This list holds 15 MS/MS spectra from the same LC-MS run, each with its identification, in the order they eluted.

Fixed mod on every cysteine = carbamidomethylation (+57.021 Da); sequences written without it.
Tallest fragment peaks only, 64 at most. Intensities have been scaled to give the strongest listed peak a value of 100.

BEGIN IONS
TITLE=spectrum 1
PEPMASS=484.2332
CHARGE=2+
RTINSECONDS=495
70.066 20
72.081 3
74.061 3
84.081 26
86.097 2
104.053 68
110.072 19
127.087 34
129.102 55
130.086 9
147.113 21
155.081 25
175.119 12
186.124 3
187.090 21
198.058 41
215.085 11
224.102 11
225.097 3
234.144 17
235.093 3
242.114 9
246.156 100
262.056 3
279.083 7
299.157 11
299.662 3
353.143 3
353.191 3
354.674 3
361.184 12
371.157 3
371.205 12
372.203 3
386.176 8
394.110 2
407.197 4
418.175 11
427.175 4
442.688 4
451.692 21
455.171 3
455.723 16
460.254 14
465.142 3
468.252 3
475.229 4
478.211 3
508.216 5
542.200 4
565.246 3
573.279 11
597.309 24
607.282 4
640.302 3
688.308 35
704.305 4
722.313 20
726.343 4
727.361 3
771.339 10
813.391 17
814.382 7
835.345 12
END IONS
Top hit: GPSEHVDAR [confident]
Bond coverage: 8 of 8; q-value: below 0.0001; Protein's organism: Nasonia vitripennis; Residues the ladder does not order: none
What each peak is: y1 175.119; y2 246.156; y3 361.184; y4 460.254; y5 597.309; y5²⁺ 299.157; y6 726.343; y7 813.391; y7²⁺ 407.197; y8²⁺ 455.723; b2 155.081; b3 242.114; b4 371.157; b5 508.216; b6 607.282; b7 722.313; y6-H2O²⁺ 354.674; b3-H2O 224.102; b4-H2O 353.143; b7-H2O 704.305; a2 127.087; parent-H2O²⁺ 475.229; Imm-P 70.066; Imm-V 72.081; Imm-H 110.072
Likely co-fragmented peptide: MM(+15.99)DAMHSK/2 at m/z 483.70, with y1 147.113; y2 234.144; b2 279.083; y3 371.205; b3 394.110; y5 573.279; y6 688.308; y7 835.345

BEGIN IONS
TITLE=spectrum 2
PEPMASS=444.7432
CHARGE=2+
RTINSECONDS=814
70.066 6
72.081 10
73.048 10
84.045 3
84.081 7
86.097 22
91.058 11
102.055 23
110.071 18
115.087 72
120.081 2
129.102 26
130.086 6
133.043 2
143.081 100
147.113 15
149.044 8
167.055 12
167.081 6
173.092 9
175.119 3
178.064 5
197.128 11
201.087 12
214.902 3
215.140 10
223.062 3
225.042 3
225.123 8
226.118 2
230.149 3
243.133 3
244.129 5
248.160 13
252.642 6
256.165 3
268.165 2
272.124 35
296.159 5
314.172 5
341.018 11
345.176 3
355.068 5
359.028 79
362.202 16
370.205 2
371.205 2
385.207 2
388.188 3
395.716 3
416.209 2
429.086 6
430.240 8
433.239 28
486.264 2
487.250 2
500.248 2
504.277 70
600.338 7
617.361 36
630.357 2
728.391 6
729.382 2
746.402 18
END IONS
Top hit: AAELAANTK [confident]
Bond coverage: 7 of 8; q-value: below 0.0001; Protein's organism: Nasonia vitripennis; Residues the ladder does not order: none
What each peak is: y1 147.113; y2 248.160; y3 362.202; y4 433.239; y5 504.277; y5²⁺ 252.642; y6 617.361; y7 746.402; b2 143.081; b3 272.124; b4 385.207; y1-H2O 129.102; y1-NH3 130.086; y2-H2O 230.149; y3-NH3 345.176; y4-NH3 416.209; y5-H2O 486.264; y5-NH3 487.250; y6-NH3 600.338; y7-H2O 728.391; y7-NH3 729.382; a2 115.087; a3 244.129; internal-AE-CO 173.092; internal-AE 201.087; internal-EL-CO 215.140; internal-EL-H2O 225.123; internal-EL 243.133; internal-LAA 256.165; internal-AEL-H2O 296.159; internal-AEL 314.172; internal-LAAN 370.205; Imm-E-H2O 84.045; Imm-K-NH3 84.081; Imm-L/I 86.097; Imm-E 102.055

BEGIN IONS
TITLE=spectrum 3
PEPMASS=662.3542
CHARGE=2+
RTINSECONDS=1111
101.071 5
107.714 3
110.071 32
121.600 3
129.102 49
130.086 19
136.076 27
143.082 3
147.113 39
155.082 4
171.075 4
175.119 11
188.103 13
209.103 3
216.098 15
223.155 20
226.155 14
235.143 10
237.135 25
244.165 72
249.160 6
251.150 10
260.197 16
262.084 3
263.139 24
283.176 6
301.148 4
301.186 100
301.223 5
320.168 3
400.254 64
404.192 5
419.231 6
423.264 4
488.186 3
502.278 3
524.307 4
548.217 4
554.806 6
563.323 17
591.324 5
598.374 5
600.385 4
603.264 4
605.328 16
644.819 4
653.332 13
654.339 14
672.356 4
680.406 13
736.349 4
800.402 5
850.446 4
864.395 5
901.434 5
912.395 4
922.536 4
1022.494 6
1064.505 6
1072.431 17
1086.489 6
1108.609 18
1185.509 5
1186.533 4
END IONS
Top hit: NTGENKGVTYIK [fairly confident]
Bond coverage: 8 of 11; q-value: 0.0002; Protein's organism: Nasonia vitripennis; Residues the ladder does not order: G3-E4, N5-K6, G7-V8
What each peak is: y1 147.113; y2 260.197; y3 423.264; y4 524.307; y6 680.406; y8 922.536; y10 1108.609; y10²⁺ 554.806; y11²⁺ 605.328; b2 216.098; b8 800.402; b9 901.434; b10 1064.505; y1-H2O 129.102; y1-NH3 130.086; a2 188.103; parent-H2O²⁺ 653.332; Imm-Y 136.076

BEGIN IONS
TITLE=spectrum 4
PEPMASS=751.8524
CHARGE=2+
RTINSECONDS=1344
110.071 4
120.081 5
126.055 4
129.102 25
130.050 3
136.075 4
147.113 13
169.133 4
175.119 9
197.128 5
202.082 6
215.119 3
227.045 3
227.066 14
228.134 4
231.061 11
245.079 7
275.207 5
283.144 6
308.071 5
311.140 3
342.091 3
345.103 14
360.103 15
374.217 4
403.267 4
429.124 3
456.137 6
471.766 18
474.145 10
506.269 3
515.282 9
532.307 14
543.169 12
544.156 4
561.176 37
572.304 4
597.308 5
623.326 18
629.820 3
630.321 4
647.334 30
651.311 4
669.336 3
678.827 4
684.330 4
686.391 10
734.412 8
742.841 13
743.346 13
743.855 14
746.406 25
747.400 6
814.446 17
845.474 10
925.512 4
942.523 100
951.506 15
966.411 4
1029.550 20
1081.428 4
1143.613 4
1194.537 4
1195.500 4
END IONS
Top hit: (+42.01)-SDDNSPVVDEQKK [confident]
Bond coverage: 12 of 12; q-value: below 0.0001; Protein's organism: Nasonia vitripennis; Residues the ladder does not order: none
What each peak is: y1 147.113; y2 275.207; y3 403.267; y4 532.307; y5 647.334; y6 746.406; y7 845.474; y8 942.523; y8²⁺ 471.766; y9 1029.550; y9²⁺ 515.282; y10 1143.613; y10²⁺ 572.304; y11²⁺ 629.820; b1 130.050; b2 245.079; b3 360.103; b4 474.145; b5 561.176; y1-H2O 129.102; y8-NH3 925.512; y9-H2O²⁺ 506.269; y12-NH3²⁺ 678.827; b2-H2O 227.066; b3-H2O 342.091; b4-H2O 456.137; b5-H2O 543.169; b5-NH3 544.156; parent-H2O²⁺ 742.841; parent-NH3²⁺ 743.346; internal-PV-CO 169.133; internal-PV 197.128; internal-NS 202.082; internal-DD 231.061; internal-DDN 345.103; y11²⁺+i 630.321
Likely co-fragmented peptide: FYNQHQQALQAR/2 at m/z 752.38, with y1 175.119; b2 311.140; y3 374.217; y6 686.391; y7 814.446; y8 951.506

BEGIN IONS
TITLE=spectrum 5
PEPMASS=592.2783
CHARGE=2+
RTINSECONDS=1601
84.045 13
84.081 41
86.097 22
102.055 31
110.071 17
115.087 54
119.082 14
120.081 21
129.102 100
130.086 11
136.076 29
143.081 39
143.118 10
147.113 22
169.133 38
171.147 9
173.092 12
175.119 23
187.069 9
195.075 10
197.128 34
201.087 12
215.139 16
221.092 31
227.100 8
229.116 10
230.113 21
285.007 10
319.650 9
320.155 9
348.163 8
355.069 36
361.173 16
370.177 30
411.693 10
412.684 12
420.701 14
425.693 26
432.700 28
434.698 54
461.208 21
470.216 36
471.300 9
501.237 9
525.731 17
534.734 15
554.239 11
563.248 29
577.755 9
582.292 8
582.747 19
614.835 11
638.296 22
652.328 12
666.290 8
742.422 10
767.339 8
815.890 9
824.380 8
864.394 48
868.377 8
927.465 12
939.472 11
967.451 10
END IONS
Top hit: YGVPDTSESTK [fairly confident]
Bond coverage: 4 of 10; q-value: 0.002; Protein's organism: Nasonia vitripennis; Residues the ladder does not order: Y1-G2, D5-T10
What each peak is: y1 147.113; y7 767.339; y8 864.394; y8²⁺ 432.700; b2 221.092; y1-H2O 129.102; y1-NH3 130.086; Imm-E-H2O 84.045; Imm-K-NH3 84.081; Imm-E 102.055; Imm-Y 136.076

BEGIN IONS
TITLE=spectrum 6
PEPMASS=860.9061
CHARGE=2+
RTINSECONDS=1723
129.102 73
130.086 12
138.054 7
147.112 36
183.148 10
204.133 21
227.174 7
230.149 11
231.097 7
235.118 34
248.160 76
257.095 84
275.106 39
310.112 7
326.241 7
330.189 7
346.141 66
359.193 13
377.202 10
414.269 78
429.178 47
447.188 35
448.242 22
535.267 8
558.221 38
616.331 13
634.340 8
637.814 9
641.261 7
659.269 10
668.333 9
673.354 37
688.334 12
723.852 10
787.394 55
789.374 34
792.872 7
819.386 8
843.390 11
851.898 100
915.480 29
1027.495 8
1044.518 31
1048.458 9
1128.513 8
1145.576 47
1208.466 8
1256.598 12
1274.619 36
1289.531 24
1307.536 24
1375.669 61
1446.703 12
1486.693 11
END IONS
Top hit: (+42.01)-TMATETEKNGPAAETK [confident]
Bond coverage: 14 of 15; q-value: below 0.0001; Residues the ladder does not order: P11-A12
What each peak is: y1 147.112; y2 248.160; y3 377.202; y4 448.242; y6 616.331; y7 673.354; y8 787.394; y9 915.480; y10 1044.518; y11 1145.576; y12 1274.619; y12²⁺ 637.814; y13 1375.669; y13²⁺ 688.334; y14 1446.703; y14²⁺ 723.852; y15²⁺ 789.374; b2 275.106; b3 346.141; b4 447.188; b9 1048.458; y1-H2O 129.102; y1-NH3 130.086; y2-H2O 230.149; y3-H2O 359.193; y10-NH3 1027.495; y12-H2O 1256.598; b2-H2O 257.095; b4-H2O 429.178; b5-H2O 558.221; b6-H2O 659.269; parent-H2O²⁺ 851.898; internal-TE 231.097
Likely co-fragmented peptide: HPLCNDDANGNVPLGK/2 at m/z 860.91, with y2 204.133; b2 235.118; y4 414.269; b11 1208.466; b12 1307.536; y14 1486.693

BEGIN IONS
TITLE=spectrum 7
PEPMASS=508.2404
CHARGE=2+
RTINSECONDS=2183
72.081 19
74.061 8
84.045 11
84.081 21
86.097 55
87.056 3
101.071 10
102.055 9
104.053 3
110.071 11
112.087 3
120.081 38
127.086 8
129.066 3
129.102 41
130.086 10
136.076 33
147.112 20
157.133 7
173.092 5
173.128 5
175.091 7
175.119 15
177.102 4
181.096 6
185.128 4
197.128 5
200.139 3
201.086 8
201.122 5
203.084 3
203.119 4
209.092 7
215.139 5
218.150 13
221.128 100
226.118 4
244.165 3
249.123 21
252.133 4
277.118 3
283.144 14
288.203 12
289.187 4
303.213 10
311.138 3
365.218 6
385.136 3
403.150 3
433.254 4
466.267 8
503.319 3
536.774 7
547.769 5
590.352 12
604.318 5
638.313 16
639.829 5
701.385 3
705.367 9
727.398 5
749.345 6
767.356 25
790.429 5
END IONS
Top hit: TFEGDTFAK [confident]
Bond coverage: 6 of 8; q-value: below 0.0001; Protein's organism: Nasonia vitripennis; Residues the ladder does not order: T1-F2, G4-D5
What each peak is: y1 147.112; y2 218.150; y3 365.218; y4 466.267; y6 638.313; y7 767.356; b2 249.123; y1-H2O 129.102; y1-NH3 130.086; y2-H2O 200.139; y2-NH3 201.122; y7-H2O 749.345; a1 74.061; a2 221.128; Imm-E-H2O 84.045; Imm-K-NH3 84.081; Imm-E 102.055; Imm-F 120.081

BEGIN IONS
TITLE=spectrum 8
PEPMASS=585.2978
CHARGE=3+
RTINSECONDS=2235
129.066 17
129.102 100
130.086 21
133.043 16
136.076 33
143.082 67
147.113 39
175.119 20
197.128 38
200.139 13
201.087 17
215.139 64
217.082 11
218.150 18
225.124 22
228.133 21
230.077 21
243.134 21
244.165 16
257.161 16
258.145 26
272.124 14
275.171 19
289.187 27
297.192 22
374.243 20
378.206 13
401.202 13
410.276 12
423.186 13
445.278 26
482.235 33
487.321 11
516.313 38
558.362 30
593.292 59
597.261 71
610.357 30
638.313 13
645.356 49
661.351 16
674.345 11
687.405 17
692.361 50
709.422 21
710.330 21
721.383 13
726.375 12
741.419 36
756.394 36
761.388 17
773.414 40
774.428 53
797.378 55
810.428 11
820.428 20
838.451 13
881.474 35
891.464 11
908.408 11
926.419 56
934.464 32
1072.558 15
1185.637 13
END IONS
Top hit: KYTEAVQCSEALVQK [confident]
Bond coverage: 10 of 14; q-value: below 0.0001; Protein's organism: Nasonia vitripennis; Residues the ladder does not order: K1-A5
What each peak is: y1 147.113; y2 275.171; y3 374.243; y4 487.321; y4²⁺ 244.165; y5 558.362; y6 687.405; y7 774.428; y8 934.464; b5 593.292; b6 692.361; b7 820.428; y1-H2O 129.102; y1-NH3 130.086; y2-H2O 257.161; y2-NH3 258.145; b6-H2O 674.345; internal-TEAV 401.202; Imm-C(cam) 133.043; Imm-Y 136.076

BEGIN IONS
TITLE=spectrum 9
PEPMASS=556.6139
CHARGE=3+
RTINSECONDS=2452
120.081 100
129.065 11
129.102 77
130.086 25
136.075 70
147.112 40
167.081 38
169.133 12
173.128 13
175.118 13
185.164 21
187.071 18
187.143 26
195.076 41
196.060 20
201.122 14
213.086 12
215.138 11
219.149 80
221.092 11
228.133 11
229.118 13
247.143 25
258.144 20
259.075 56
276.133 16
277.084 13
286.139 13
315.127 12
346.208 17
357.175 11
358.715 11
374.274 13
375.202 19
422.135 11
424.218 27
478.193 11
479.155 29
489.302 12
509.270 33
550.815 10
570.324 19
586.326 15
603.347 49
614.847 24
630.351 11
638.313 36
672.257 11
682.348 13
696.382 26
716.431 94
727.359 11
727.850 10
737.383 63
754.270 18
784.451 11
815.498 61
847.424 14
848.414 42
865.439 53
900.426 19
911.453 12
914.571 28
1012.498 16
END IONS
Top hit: EM(+15.99)YGAGEVVLNDKVK [confident]
Bond coverage: 11 of 14; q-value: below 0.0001; Residues the ladder does not order: E1-M2, G6-E7, K13-V14
What each peak is: y1 147.112; y3 374.274; y4 489.302; y5 603.347; y6 716.431; y6²⁺ 358.715; y7 815.498; y8 914.571; y10²⁺ 550.815; y11²⁺ 586.326; y12²⁺ 614.847; y13²⁺ 696.382; b2 277.084; b7 754.270; y1-H2O 129.102; y1-NH3 130.086; b2-CH4SO 213.086; b2-H2O 259.075; b3-H2O 422.135; b4-H2O 479.155; internal-GEV 286.139; internal-GAGE 315.127; internal-AGEV 357.175; Imm-Y 136.075
Likely co-fragmented peptide: VFQVEYAQK/2 at m/z 556.29, with b2 247.143; y3 346.208; b3 375.202; y4 509.270; y5 638.313; y6 737.383; y7 865.439

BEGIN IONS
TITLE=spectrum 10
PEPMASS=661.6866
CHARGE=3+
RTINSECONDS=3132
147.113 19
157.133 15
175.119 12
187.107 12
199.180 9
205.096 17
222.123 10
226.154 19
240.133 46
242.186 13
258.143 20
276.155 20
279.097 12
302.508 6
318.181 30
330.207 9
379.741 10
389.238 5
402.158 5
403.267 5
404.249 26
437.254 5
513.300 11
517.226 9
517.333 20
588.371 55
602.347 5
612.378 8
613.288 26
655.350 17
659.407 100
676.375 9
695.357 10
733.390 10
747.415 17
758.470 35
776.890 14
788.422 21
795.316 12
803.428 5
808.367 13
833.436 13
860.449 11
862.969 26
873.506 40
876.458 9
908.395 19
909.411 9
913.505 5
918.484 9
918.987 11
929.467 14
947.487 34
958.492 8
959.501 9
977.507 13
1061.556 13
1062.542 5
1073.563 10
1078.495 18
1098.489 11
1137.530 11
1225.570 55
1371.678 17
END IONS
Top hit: FGIIKEDGSYDVAAIKEK [confident]
Bond coverage: 15 of 17; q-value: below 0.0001; Protein's organism: Nasonia vitripennis; Residues the ladder does not order: K5-D7
What each peak is: y1 147.113; y2 276.155; y3 404.249; y4 517.333; y5 588.371; y6 659.407; y6²⁺ 330.207; y7 758.470; y7²⁺ 379.741; y8 873.506; y8²⁺ 437.254; y14²⁺ 776.890; y15²⁺ 833.436; y17²⁺ 918.484; b2 205.096; b3 318.181; b7 803.428; b8 860.449; b9 947.487; b11 1225.570; b11²⁺ 613.288; y2-H2O 258.143; b9-H2O 929.467; internal-IK 242.186; internal-YD 279.097; y17²⁺+i 918.987
Likely co-fragmented peptide: AICTEAGLM(+15.99)ALR/2 at m/z 661.33, with y1 175.119; y6 676.375; y7 747.415; y8 876.458; y9 977.507; y10 1137.530

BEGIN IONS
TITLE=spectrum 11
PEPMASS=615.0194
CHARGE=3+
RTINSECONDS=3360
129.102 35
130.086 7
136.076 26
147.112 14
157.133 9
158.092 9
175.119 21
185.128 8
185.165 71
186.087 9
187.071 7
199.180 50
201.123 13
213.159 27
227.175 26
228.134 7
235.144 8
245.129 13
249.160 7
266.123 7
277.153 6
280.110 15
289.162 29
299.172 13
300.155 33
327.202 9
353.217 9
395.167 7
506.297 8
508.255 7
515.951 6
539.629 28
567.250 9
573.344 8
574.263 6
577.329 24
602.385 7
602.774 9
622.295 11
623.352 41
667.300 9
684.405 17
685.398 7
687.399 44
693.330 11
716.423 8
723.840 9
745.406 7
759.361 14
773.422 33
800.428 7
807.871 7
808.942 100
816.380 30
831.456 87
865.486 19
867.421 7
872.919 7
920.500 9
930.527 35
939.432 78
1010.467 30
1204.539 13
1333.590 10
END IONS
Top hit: ILAGDKPYILADELRR [fairly confident]
Bond coverage: 7 of 15; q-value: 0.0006; Residues the ladder does not order: G4-D5, P7-D12, E13-R15
What each peak is: y1 175.119; y4 573.344; y10²⁺ 623.352; y11²⁺ 687.399; y13²⁺ 773.422; y13³⁺ 515.951; y14²⁺ 808.942; y14³⁺ 539.629; y15²⁺ 865.486; y15³⁺ 577.329; b2 227.175; y1-NH3 158.092; y14-NH3²⁺ 800.428; a2 199.180; internal-LAD 300.155; Imm-Y 136.076
Likely co-fragmented peptide: VLNAIEGHAPFQYDNR/3 at m/z 615.31, with b2 213.159; y2 289.162; b3 327.202; y4 567.250; y7 939.432; y8 1010.467; y11 1333.590

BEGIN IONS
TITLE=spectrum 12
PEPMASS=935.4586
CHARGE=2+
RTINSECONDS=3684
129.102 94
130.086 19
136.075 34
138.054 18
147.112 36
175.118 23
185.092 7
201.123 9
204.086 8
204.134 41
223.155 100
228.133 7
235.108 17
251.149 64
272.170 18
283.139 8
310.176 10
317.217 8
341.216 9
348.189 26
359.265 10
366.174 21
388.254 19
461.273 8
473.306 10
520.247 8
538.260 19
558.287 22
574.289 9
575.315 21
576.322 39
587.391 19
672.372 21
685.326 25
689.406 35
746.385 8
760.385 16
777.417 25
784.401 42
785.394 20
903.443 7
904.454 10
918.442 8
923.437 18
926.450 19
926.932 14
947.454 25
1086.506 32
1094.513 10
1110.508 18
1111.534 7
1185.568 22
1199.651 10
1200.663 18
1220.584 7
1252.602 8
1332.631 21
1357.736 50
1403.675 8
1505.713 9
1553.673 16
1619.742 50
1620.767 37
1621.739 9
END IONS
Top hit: HIDTAFVYYNEEAIGK [confident]
Bond coverage: 12 of 15; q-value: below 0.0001; Protein's organism: Nasonia vitripennis; Residues the ladder does not order: H1-I2, N10-E12
What each peak is: y1 147.112; y2 204.134; y3 317.217; y4 388.254; y7 760.385; y8 923.437; y9 1086.506; y10 1185.568; y11 1332.631; y12 1403.675; y14 1619.742; b2 251.149; b3 366.174; b5 538.260; b6 685.326; b7 784.401; b8 947.454; b9 1110.508; b13 1553.673; y1-H2O 129.102; y1-NH3 130.086; b5-H2O 520.247; a2 223.155; parent-H2O²⁺ 926.450; parent-NH3²⁺ 926.932; Imm-Y 136.075

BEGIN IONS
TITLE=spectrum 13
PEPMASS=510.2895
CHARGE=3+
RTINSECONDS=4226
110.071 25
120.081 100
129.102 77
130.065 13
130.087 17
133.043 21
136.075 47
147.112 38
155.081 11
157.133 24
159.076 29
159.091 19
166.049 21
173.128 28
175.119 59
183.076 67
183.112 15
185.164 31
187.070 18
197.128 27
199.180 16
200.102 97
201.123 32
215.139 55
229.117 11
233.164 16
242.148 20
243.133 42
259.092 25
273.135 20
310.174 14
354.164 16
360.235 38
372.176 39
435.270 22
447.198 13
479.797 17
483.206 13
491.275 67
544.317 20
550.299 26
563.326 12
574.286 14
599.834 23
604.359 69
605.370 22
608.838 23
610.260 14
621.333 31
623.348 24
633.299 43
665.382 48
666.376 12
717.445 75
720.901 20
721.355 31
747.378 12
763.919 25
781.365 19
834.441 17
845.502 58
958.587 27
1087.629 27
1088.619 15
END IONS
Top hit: AQLEELQLLMGKR [confident]
Bond coverage: 10 of 12; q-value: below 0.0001; Residues the ladder does not order: A1-Q2, G11-K12
What each peak is: y1 175.119; y3 360.235; y4 491.275; y5 604.359; y6 717.445; y7 845.502; y8 958.587; y8²⁺ 479.797; y9 1087.629; y9²⁺ 544.317; y10²⁺ 608.838; y11²⁺ 665.382; b2 200.102; y10-H2O²⁺ 599.834; y12-NH3²⁺ 720.901; b2-NH3 183.076; internal-LEE-H2O 354.164; internal-LEE 372.176

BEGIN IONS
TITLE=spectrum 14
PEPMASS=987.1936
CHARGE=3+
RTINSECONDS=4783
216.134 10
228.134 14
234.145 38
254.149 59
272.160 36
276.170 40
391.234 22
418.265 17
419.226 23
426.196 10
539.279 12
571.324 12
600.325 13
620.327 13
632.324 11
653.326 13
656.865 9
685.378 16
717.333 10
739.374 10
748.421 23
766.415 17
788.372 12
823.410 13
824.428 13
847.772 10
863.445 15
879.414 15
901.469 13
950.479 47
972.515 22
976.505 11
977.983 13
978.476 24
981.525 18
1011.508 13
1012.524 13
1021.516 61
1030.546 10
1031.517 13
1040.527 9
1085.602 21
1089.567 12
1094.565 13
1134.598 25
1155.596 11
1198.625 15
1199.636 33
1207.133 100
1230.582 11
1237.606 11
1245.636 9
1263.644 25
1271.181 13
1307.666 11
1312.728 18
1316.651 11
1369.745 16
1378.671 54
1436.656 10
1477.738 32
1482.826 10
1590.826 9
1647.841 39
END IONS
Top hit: GTLFKPQEALNIGLVDELASDKSDAISK [confident]
Bond coverage: 21 of 27; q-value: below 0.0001; Residues the ladder does not order: G1-L3, P6-Q7, S23-D24, A25-I26, S27-K28
What each peak is: y2 234.145; y4 418.265; y6 620.327; y7 748.421; y8 863.445; y9 950.479; y10 1021.516; y11 1134.598; y12 1263.644; y12²⁺ 632.324; y13 1378.671; y14 1477.738; y14²⁺ 739.374; y15 1590.826; y16 1647.841; y16²⁺ 824.428; y21²⁺ 1094.565; y23²⁺ 1207.133; y24²⁺ 1271.181; b3 272.160; b4 419.226; b8 901.469; b9 972.515; b10 1085.602; b11 1199.636; b11²⁺ 600.325; b12 1312.728; b12²⁺ 656.865; b13 1369.745; b13²⁺ 685.378; b14 1482.826; y2-H2O 216.134; y12-H2O 1245.636; y23-NH3²⁺ 1198.625; b3-H2O 254.149; a4 391.234; parent-NH3³⁺ 981.525; internal-LN 228.134; internal-FK 276.170; internal-PQEA 426.196; internal-PQEAL 539.279; internal-PQEALN 653.326

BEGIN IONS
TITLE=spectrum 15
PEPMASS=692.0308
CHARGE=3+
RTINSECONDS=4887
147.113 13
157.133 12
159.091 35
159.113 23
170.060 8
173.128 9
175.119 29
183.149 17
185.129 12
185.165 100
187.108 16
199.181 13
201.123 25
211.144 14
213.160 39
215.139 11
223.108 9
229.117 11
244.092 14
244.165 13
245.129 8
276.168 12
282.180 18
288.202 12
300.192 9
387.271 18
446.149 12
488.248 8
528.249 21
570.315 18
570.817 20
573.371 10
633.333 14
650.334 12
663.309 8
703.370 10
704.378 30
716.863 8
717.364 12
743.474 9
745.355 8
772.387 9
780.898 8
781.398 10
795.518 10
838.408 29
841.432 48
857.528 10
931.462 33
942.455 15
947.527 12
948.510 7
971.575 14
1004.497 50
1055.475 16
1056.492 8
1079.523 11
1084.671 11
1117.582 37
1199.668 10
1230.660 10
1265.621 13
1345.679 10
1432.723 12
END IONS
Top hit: VISVDQSDIIYHAMDIVR [fairly confident]
Bond coverage: 14 of 17; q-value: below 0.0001; Protein's organism: Nasonia vitripennis; Residues the ladder does not order: V1-I2, M14-D15, I16-V17
What each peak is: y1 175.119; y3 387.271; y5 633.333; y6 704.378; y7 841.432; y8 1004.497; y9 1117.582; y10 1230.660; y11 1345.679; y12 1432.723; y12²⁺ 716.863; y13²⁺ 780.898; y14²⁺ 838.408; y16²⁺ 931.462; b2 213.160; b3 300.192; y13-NH3²⁺ 772.387; b3-H2O 282.180; a2 185.165; internal-SV-CO 159.113; internal-IS-CO 173.128; internal-SV 187.108; internal-IS 201.123; internal-DI 229.117; internal-DQ 244.092; internal-DQSD 446.149; y12²⁺+i 717.364; y13²⁺+i 781.398

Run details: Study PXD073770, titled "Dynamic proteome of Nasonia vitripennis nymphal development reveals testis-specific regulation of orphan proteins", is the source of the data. Derived from Nasonia vitripennis. The digestion used trypsin. Acquisition instrument: Q Exactive HF.